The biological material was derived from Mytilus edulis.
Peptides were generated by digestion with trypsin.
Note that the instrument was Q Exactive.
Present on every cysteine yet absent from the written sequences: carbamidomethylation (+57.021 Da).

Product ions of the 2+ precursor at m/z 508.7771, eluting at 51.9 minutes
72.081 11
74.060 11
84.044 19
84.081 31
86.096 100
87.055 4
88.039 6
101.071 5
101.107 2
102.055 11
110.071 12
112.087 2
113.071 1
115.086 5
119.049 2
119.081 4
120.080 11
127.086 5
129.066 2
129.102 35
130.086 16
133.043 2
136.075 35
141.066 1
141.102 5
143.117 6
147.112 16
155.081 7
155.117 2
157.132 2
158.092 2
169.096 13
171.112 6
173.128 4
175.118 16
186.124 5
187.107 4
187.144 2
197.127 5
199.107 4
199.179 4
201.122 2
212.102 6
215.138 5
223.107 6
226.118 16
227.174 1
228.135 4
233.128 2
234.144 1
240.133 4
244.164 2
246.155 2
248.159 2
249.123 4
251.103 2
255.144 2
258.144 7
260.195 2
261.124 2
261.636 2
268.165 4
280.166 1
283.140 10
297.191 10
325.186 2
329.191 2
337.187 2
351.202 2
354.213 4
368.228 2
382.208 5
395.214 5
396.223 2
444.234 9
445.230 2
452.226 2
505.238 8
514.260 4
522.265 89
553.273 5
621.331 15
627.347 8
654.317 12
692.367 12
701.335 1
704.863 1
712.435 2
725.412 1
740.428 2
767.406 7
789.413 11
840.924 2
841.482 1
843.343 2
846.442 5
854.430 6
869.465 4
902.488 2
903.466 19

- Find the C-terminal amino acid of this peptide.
  That is lysine (K).

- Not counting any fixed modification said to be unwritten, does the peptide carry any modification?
  No modification to report.

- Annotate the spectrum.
  74.060 Imm-T; 84.044 Imm-E-H2O; 84.081 Imm-K-NH3; 86.096 Imm-L/I; 101.107 Imm-K; 102.055 Imm-E; 129.102 y1-H2O; 130.086 y1-NH3; 143.117 a2; 147.112 y1; 171.112 b2; 226.118 int. PGA; 260.195 y2; 268.165 b3; 297.191 a4; 325.186 b4; 368.228 a5; 396.223 b5; 621.331 y5; 692.367 y6; 846.442 y8

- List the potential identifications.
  {"GLPGAMTEIK": 0.95}

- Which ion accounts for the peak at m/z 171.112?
  m/z 171.112 represents b2, namely the first 2 residues (GL), charge 1+.

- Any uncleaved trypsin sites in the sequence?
  Missed sites: 0.

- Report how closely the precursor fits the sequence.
  Calculated m/z: 508.7759; error: +2.4 ppm.

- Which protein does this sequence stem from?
  DNA 3'-5' helicase (MEDL_67394, A0A8S3VM23), residues 464 to 473.